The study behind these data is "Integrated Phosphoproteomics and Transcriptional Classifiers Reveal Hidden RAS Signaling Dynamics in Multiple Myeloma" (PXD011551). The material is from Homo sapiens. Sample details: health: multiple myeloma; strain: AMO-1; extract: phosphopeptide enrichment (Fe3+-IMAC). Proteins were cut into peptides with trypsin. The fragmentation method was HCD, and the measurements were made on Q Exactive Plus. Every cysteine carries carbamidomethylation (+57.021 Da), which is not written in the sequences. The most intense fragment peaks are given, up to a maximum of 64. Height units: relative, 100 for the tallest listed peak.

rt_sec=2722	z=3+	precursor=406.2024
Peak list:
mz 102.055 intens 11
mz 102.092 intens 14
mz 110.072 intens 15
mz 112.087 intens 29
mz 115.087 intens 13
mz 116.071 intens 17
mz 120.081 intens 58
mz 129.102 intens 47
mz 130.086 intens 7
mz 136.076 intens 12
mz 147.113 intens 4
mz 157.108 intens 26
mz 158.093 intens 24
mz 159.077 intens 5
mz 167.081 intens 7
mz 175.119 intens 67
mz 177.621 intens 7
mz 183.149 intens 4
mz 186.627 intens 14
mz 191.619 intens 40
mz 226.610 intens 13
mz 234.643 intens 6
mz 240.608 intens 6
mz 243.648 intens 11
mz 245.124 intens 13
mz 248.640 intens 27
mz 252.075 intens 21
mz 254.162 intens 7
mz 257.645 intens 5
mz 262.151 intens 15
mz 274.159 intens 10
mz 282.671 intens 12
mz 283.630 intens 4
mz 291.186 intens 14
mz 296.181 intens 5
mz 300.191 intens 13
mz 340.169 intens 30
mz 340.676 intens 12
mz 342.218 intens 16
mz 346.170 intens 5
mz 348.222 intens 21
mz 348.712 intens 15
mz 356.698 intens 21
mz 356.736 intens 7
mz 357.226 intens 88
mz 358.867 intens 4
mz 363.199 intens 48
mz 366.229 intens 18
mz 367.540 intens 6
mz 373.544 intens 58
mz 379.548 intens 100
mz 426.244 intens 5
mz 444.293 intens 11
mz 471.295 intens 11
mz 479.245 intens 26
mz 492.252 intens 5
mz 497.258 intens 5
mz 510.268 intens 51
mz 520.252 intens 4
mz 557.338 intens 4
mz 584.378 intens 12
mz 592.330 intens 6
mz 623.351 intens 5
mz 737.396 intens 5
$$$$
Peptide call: RRS[+79.9663]NLFTSR - 50%; RRS[+79.9663]NIFTSR - 50%
Precursor neutral mass: 1215.585 Da
What each peak is for the first candidate: y1 at 175.119; y2 at 262.151; y3 at 363.199; y4 at 510.268; y5 at 623.351; y6 at 737.396; b2++ at 157.108; b3++ at 240.608; y1-NH3 at 158.093; y2-NH3 at 245.124; y3-NH3 at 346.170; y4-H2O at 492.252; b2-NH3 at 296.181; b3-H3PO4++ at 191.619; b4-H3PO4++ at 248.640; precursor-H3PO4+++ at 373.544; imm R-NH3 at 112.087; imm F at 120.081